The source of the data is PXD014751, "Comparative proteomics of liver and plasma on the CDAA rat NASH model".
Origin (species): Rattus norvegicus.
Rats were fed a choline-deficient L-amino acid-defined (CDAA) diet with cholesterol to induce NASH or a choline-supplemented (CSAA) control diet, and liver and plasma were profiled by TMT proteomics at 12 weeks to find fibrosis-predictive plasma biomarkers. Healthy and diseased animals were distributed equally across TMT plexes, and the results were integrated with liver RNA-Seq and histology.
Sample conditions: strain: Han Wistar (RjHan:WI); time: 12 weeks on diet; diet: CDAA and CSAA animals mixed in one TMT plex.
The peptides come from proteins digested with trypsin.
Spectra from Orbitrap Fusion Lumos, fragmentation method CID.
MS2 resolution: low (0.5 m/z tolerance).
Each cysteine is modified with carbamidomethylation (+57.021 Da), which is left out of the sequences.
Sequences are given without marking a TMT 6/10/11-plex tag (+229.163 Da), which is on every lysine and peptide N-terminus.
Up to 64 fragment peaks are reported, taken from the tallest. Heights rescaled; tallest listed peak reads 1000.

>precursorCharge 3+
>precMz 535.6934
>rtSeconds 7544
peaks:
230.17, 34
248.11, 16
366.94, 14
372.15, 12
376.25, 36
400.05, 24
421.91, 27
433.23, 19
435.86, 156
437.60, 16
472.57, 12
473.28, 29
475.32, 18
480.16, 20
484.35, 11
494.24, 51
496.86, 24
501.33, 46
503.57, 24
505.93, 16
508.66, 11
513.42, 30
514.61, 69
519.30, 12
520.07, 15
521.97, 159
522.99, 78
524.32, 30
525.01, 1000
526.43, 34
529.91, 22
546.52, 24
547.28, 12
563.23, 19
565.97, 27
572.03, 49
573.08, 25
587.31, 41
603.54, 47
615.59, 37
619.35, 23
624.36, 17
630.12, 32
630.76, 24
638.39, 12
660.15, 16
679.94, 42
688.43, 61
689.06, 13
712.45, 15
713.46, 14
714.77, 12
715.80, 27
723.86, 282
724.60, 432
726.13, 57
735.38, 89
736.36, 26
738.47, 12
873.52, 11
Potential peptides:
- GILKPYVK (90%)
Modified residues: only the fixed ones; Formula: C69[13C]12H136N13[15N]3O16; Precursor mass error: -3.1 ppm; Share of listed intensity explained: 13%; Backbone bonds with an ion: 5 of 7; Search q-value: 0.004; Measured neutral mass: 1604.058 Da; Order not shown by the fragments: G1-I2, P5-Y6
Peak assignments:
376.25 y1+
435.86 b4++
513.42 b3+
565.97 b6++
603.54 y6++
615.59 b7++
735.38 y4+
736.36 y4+ isotope